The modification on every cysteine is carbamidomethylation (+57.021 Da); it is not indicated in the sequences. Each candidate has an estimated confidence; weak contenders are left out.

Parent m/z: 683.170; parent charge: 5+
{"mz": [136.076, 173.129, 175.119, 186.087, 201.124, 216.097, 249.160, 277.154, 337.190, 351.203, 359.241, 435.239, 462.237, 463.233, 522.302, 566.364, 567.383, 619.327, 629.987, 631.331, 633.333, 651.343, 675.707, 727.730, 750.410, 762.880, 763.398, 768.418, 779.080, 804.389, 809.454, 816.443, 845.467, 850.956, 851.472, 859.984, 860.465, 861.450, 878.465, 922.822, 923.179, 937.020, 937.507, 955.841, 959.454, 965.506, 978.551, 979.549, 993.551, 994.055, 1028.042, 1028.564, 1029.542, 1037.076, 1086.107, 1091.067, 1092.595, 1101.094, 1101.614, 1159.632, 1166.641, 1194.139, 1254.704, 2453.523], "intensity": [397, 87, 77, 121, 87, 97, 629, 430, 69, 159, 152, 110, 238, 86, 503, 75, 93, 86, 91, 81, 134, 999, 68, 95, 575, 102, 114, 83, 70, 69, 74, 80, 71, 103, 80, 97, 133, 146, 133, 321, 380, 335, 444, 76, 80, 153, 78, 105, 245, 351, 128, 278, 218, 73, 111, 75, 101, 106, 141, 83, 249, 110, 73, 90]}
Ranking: {"YLGQPSPVTHPHLLRPGEVTPGLSQVEYALR": "highly likely, 90%"}
Modifications: none | Molecular formula: C155H243N43O44 | Explained intensity: 51% | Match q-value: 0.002
Peak labels: 136.08 Y immonium, 173.13 internal VT-CO, 175.12 y1, 186.09 internal GQ, 201.12 internal VT, 216.10 internal SQ, 249.16 a2, 277.15 b2, 359.24 y3, 462.24 b4, 522.30 y4, 633.33 y5-H2O, 651.34 y5, 750.41 y6, 816.44 b23+++, 845.47 b24+++, 860.47 y7-H2O, 861.45 y7-NH3, 878.47 y7, 922.82 y25+++, 965.51 y8, 1166.64 y21++

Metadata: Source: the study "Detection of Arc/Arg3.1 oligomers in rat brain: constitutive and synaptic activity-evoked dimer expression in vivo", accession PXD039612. The sample was sourced from Rattus norvegicus. Cleavage enzyme: trypsin. Acquisition: HCD on Orbitrap Exploris 480.